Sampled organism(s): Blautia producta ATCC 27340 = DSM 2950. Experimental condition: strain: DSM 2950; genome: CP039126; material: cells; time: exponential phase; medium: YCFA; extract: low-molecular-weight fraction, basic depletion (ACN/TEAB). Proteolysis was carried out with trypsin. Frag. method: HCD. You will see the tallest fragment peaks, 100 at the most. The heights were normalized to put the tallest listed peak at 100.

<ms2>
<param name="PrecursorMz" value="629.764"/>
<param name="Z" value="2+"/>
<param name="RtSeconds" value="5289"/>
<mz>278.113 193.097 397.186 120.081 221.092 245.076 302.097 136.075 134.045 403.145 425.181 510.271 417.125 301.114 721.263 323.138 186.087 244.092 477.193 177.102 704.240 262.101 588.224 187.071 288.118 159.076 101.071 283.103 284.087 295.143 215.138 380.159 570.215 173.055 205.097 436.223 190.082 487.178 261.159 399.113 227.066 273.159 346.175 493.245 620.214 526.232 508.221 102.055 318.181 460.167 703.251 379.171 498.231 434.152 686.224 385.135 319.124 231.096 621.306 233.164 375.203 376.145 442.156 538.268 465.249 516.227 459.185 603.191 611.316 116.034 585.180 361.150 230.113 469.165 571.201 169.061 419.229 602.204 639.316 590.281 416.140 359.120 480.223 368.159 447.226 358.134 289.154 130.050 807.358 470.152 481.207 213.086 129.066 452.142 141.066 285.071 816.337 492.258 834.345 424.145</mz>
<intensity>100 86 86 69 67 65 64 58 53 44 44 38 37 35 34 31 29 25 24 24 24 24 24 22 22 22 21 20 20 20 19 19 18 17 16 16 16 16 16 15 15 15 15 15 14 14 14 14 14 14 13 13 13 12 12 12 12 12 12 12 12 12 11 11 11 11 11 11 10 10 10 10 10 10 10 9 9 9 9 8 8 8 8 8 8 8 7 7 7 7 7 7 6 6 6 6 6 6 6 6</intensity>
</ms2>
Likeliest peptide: GYGFITGEDGQD
Certainty: secure, 99%
Not ruled out: none found
PTMs: none | Intensity explained: 69% | Backbone bonds with an ion: 9 of 11 | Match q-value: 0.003 | Protein: Cold-shock protein (GXM18_07700, A0ABX6J5K1) | Peptide ends: one end was not made by the enzyme
Fragment ions: 278.113 [b3], 193.097 [a2], 397.186 [a4], 120.081 [imm. F], 221.092 [b2], 245.076 [y2-NH3], 302.097 [y3-NH3], 136.075 [imm. Y], 134.045 [y1], 403.145 [internal TGED], 425.181 [b4], 510.271 [a5], 417.125 [y4-NH3], 301.114 [y3-H2O], 721.263 [y7], 186.087 [internal GQ], 244.092 [y2-H2O], 177.102 [internal GF-CO], 704.240 [y7-NH3], 262.101 [y2], 187.071 [internal GE], 288.118 [internal TGE], 159.076 [internal TG], 101.071 [imm. Q], 215.138 [internal IT], 173.055 [internal DG], 205.097 [internal GF], 261.159 [internal FI], 620.214 [y6], 102.055 [imm. E], 318.181 [internal GFI], 703.251 [y7-H2O], 434.152 [y4], 319.124 [y3], 621.306 [b6-H2O], 233.164 [internal FI-CO], 538.268 [b5], 603.191 [y6-NH3], 611.316 [a6], 116.034 [y1-H2O], 169.061 [internal GE-H2O], 419.229 [internal GFIT], 602.204 [y6-H2O], 639.316 [b6], 416.140 [y4-H2O], 359.120 [internal GEDG], 368.159 [internal YGF], 807.358 [b8-H2O], 141.066 [internal TG-H2O], 816.337 [y8-H2O], 834.345 [y8]